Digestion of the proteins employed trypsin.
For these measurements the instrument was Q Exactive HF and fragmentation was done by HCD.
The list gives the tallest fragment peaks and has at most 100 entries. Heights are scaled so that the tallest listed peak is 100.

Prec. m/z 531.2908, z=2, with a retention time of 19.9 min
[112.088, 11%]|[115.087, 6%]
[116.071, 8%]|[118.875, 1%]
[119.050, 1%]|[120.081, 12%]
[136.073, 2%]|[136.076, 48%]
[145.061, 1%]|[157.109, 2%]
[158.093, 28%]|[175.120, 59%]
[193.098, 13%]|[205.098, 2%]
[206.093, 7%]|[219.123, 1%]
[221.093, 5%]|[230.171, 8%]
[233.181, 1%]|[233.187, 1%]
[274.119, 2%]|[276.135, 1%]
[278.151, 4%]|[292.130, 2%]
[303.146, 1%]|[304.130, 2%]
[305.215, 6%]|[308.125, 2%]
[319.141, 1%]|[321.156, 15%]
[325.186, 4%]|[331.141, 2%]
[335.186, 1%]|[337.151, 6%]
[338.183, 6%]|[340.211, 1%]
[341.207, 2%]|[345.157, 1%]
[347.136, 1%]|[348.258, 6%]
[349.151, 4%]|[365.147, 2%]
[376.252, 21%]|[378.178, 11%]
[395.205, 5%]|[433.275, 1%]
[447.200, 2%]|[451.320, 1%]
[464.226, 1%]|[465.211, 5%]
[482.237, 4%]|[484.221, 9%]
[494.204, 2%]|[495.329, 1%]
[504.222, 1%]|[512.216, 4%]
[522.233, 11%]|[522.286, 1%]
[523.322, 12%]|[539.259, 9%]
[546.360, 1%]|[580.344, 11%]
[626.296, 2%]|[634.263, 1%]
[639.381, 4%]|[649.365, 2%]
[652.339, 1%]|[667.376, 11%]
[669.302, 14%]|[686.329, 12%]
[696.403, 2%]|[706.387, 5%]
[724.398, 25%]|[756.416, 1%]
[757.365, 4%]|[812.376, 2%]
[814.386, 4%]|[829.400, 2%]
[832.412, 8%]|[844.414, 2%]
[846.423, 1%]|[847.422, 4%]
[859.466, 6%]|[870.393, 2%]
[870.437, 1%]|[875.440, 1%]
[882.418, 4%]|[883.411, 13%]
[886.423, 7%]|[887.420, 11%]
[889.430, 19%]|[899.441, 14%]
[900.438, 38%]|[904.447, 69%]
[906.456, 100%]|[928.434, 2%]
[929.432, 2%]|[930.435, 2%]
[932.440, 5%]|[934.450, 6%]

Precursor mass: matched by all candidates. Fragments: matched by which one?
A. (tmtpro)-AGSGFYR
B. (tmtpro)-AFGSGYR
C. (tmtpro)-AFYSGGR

B ((tmtpro)-AFGSGYR).

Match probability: 99%
Fragment ions:
175.120 → y1 +R
338.183 → y2 +Y
395.205 → y3 +G
482.237 → y4 +S
539.259 → y5 +G
686.329 → y6 +F
376.252 → b1 +(tmtpro)-A
523.322 → b2 +F
580.344 → b3 +G
667.376 → b4 +S
724.398 → b5 +G
157.109 → y1-H2O
158.093 → y1-NH3
321.156 → y2-NH3
378.178 → y3-NH3
464.226 → y4-H2O
465.211 → y4-NH3
522.233 → y5-NH3
669.302 → y6-NH3
649.365 → b4-H2O
706.387 → b5-H2O
348.258 → a1
495.329 → a2
639.381 → a4
696.403 → a5
522.286 → precursor-H2O++
145.061 → internal GS
193.098 → internal GY-CO
205.098 → internal FG
221.093 → internal GY
274.119 → internal FGS-H2O
292.130 → internal FGS
308.125 → internal SGY
349.151 → internal FGSG
365.147 → internal GSGY
112.088 → Imm-R-NH3
120.081 → Imm-F
136.076 → Imm-Y
305.215 → tag ion